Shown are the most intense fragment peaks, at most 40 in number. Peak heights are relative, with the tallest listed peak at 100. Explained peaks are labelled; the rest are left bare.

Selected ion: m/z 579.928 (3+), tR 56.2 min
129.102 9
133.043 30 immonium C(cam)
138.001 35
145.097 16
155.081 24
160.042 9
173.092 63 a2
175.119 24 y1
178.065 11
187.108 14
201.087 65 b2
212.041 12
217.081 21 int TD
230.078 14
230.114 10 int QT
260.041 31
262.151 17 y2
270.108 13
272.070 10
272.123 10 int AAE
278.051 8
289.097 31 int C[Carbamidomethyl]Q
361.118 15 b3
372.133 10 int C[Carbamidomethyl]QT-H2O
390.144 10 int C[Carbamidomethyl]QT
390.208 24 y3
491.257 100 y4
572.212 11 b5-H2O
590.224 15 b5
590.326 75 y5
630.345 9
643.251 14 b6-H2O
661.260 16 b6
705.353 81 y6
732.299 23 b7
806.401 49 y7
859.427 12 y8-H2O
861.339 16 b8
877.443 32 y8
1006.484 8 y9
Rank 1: AEC[Carbamidomethyl]QTAAEATDVTQSR - 0.99
Modifications: carbamidomethylation on C3
Monoisotopic mass: 1736.7635 Da
Bond coverage: 13 of 15
From protein: Uncharacterized protein (LtaPh_0200400, A0A640K8F8)
Protein positions: 134-149
Residues whose order the peaks leave open: A1-E2, Q4-T5

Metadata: Organisms in this study: Leishmania tarentolae and Trypanosoma cruzi cruzi. Protease for the digest: trypsin. Acquisition: HCD on Q Exactive.